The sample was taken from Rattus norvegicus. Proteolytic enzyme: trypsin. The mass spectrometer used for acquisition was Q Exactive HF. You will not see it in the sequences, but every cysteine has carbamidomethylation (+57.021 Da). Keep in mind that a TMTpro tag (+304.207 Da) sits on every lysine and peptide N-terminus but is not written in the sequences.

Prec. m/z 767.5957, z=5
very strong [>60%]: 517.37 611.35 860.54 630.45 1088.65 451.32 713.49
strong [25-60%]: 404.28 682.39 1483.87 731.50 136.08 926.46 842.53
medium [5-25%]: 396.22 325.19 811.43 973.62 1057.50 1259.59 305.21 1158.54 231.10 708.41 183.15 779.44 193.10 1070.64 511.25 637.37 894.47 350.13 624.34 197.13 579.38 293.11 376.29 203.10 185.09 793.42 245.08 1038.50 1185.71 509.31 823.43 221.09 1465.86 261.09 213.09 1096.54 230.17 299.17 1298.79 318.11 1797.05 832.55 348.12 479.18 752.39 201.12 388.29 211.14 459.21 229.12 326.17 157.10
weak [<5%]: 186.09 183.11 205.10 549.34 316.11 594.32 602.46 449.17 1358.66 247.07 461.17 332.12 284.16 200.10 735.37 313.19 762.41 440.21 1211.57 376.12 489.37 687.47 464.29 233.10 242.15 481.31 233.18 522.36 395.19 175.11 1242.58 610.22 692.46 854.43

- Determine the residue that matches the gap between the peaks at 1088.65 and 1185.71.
  The two peaks differ by 97.06; this matches proline (P), residue mass 97.05.

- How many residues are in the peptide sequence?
  Its length is 29 residues.

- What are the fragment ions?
  451.32	y1 +K
611.35	y2 +C
682.39	y3 +A
811.43	y4 +E
926.46	y5 +D
1057.50	y6 +M
1158.54	y7 +T
1259.59	y8 +T
1358.66	y9 +V
1211.57	y19++
404.28	b1 +V
517.37	b2 +I
630.45	b3 +I
731.50	b4 +T
860.54	b5 +E
973.62	b6 +I
1088.65	b7 +D
1185.71	b8 +P
1298.79	b9 +I
1483.87	b11 +NA
594.32	y2-NH3
793.42	y4-H2O
713.49	b4-H2O
842.53	b5-H2O
1070.64	b7-H2O
1465.86	b11-H2O
376.29	a1
489.37	a2
602.46	a3
832.55	a5
175.11	internal TT-CO
183.11	internal VT-H2O
183.15	internal PI-CO
185.09	internal DP-CO
186.09	internal NA
193.10	internal GY-CO
200.10	internal QA
201.12	internal VT
203.10	internal TT
205.10	internal TM-CO
211.14	internal PI
213.09	internal DP
221.09	internal GY
229.12	internal ID
231.10	internal TE
233.10	internal TM
242.15	internal LQ
245.08	internal DE
247.07	internal MD
261.09	internal ME
293.11	internal YE
299.17	internal INA
313.19	internal ALQ
316.11	internal DEA
318.11	internal MEG
325.19	internal PIN
326.17	internal IDP
332.12	internal AME
348.12	internal TMD
350.13	internal EGY
376.12	internal MDE
396.22	internal PINA
440.21	internal DPIN
449.17	internal TTMD
459.21	internal TEID
479.18	internal EGYE
509.31	internal PINAL
637.37	internal PINALQ
136.08	imm. Y
305.21	tag ion

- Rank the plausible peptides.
  1. VIITEIDPINALQAAMEGYEVTTMDEACK	firm, 99%

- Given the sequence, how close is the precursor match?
  The theoretical m/z is 767.5960, which gives an error of -0.3 ppm.

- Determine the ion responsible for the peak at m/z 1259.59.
  The peak at m/z 1259.59 belongs to y8, i.e. the last 8 residues (TTMDEACK), charge 1+.